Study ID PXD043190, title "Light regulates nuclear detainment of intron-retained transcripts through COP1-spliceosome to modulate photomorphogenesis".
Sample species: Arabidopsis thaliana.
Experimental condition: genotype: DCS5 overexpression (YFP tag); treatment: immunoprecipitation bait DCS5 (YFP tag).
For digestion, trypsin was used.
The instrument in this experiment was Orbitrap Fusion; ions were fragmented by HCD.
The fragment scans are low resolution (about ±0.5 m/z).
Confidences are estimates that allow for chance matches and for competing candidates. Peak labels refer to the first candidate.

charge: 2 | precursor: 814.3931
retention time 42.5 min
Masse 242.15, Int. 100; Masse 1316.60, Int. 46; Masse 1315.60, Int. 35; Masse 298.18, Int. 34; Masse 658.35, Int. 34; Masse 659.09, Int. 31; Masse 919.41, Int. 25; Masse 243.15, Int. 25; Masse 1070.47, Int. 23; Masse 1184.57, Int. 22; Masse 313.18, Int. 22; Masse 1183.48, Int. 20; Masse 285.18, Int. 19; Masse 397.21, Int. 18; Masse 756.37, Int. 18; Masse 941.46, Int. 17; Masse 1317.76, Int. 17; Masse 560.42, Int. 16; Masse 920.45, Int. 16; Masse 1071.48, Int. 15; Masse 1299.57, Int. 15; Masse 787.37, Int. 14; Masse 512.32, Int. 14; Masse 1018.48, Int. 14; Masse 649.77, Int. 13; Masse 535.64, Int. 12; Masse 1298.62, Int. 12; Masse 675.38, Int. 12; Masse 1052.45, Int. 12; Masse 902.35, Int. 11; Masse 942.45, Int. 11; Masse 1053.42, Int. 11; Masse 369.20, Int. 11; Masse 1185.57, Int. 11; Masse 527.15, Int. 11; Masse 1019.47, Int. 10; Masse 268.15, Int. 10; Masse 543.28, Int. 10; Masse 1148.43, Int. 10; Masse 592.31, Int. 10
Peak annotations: 560.42 -> y(5), 675.38 -> y(6) +D, 919.41 -> y(8) +DE, 1018.48 -> y(9) +V, 1315.60 -> y(12) +PAE, 242.15 -> b(3) +AGL, 313.18 -> b(4) +A, 543.28 -> y(5)-NH3, 787.37 -> y(7)-NH3, 902.35 -> y(8)-NH3, 1298.62 -> y(12)-NH3, 592.31 -> b(7)-H2O, 285.18 -> a(4), 658.35 -> y(12)^2+ or y(6)-NH3, 920.45 -> y(8) isotope, 1019.47 -> y(9) isotope
Rank 1: AGLAPAEVDEDGKEIN, very likely, 90%
Formula: C68H110N18O28
Theoretical neutral mass: 1626.7737 Da
Error: -1.3 ppm
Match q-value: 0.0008
Specificity: one end was not made by the enzyme